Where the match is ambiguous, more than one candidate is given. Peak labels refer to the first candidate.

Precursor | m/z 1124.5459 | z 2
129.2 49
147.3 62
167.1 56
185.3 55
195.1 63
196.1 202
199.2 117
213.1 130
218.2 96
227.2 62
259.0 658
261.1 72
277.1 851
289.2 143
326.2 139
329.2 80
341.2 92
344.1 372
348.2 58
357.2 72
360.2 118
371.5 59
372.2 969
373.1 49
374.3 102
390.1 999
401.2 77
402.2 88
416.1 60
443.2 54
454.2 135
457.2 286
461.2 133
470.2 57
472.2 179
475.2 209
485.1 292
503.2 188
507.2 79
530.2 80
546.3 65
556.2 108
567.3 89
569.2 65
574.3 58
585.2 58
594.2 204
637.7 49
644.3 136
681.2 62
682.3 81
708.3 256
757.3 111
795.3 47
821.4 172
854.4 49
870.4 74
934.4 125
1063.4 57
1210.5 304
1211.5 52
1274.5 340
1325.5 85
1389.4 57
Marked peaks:
129.2 y1-H2O
147.3 y1
218.2 y2
259.0 b2-H2O
277.1 b2
289.2 y3
360.2 y4
372.2 b3-H2O
390.1 b3
475.2 a4
485.1 b4-H2O
503.2 b4
507.2 y5
546.3 a5
556.2 b5-H2O
574.3 b5
594.2 y6
708.3 y7
821.4 y8
934.4 y9
1063.4 y10
1274.5 y12
Candidate: EM(ox)LIADGIDPNELLNSM(ox)AAAK
Probability: 99%
Formula: C94H158N24O35S2
Monoisotopic mass: 2247.0763 Da
Error: +0.4 ppm
Matched intensity: 59%
Observed mass: 2247.077 Da
Order not shown by the fragments: E1-M2, D6-D9, P10-N11

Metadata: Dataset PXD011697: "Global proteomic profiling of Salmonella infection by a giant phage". In terms of species, the sample is from Salmonella phage SPN3US. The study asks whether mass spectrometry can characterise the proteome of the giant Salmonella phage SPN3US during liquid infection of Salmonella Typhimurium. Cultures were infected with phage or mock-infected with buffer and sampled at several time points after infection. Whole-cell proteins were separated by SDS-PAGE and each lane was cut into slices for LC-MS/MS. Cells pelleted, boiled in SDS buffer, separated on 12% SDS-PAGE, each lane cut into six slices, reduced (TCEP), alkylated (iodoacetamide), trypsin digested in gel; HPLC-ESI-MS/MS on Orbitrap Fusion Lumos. Protein cleavage by trypsin. Measurements were performed with Orbitrap Fusion Lumos as the instrument. Fragment tolerance: 0.5 m/z.